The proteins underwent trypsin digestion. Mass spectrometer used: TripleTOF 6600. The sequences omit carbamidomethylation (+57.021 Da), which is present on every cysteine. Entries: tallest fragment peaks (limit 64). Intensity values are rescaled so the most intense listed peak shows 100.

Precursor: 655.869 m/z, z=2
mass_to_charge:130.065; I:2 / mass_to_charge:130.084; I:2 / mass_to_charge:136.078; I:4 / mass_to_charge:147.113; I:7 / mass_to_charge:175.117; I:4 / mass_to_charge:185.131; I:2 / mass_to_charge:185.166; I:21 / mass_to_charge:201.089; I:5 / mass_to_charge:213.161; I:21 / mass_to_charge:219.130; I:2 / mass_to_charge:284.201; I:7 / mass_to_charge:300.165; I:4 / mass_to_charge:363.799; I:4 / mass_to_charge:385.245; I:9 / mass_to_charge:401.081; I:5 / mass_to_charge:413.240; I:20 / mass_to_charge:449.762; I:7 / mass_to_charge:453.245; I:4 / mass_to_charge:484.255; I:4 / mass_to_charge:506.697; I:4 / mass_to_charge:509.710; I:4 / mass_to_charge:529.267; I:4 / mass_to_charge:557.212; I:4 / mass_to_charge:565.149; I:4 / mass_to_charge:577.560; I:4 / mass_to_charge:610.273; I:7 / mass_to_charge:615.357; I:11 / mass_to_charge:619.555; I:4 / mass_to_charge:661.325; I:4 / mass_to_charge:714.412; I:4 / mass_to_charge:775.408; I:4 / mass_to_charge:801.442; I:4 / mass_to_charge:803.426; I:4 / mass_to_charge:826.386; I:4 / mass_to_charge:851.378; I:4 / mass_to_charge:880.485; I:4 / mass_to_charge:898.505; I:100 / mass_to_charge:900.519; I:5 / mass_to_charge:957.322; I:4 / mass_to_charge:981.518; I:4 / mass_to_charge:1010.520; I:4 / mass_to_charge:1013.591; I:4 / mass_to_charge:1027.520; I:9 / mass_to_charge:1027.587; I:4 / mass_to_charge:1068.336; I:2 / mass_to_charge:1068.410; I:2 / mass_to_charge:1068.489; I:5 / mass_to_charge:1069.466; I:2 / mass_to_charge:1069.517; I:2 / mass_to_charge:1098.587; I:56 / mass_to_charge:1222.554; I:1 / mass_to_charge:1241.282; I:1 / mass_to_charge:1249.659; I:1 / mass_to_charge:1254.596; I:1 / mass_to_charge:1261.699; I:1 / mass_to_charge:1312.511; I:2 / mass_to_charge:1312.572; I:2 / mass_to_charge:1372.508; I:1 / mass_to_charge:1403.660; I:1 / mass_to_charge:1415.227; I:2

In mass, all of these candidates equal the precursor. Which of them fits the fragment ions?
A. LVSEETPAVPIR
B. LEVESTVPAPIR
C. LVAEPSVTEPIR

Option: C; peptide: LVAEPSVTEPIR. Count of matched b and y ions: 3 for A, 1 for B and 10 for C.

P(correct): 99%
Peak assignments: 175.117 (y1), 615.357 (y5), 714.412 (y6), 801.442 (y7), 898.505 (y8), 449.762 (y8^2+), 1098.587 (y10), 213.161 (b2), 284.201 (b3), 413.240 (b4), 880.485 (y8-H2O), 1010.520 (y9-NH3), 185.166 (a2), 385.245 (a4), 201.089 (internal AE)